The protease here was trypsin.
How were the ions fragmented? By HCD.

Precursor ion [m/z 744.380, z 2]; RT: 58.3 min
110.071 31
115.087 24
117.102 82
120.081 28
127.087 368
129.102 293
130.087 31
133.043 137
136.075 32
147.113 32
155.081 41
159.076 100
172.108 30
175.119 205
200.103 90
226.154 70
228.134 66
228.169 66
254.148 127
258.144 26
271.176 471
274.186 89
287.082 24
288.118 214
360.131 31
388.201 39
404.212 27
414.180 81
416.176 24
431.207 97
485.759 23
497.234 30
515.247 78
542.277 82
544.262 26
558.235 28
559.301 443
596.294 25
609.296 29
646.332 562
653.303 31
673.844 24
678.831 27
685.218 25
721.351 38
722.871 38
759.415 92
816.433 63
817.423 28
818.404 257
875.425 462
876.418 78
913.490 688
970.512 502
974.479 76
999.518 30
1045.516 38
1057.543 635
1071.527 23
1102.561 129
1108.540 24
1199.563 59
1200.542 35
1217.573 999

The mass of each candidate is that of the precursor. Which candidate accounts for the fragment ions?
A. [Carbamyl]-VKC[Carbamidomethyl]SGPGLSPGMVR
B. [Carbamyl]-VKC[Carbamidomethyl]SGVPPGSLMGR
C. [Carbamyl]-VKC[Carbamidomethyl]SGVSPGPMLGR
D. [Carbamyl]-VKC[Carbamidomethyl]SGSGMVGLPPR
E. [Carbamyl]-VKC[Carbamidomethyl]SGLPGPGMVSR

Choice A ([Carbamyl]-VKC[Carbamidomethyl]SGPGLSPGMVR). The number of matched b and y ions is 14 for A, 9 for B, 9 for C, 9 for D and 10 for E.

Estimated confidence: 0.98
Interpreted peaks:
175.119  y1
274.186  y2
559.301  y5
646.332  y6
759.415  y7
816.433  y8
913.490  y9
970.512  y10
485.759  y10++
1057.543  y11
1217.573  y12
609.296  y12++
271.176  b2
431.207  b3
388.201  y3-NH3
1199.563  y12-H2O
1200.542  y12-NH3
254.148  b2-NH3
414.180  b3-NH3
558.235  b5-NH3
115.087  a1
127.087  internal-GP-CO
155.081  internal-GP
258.144  internal-GLS
133.043  imm. C(cam)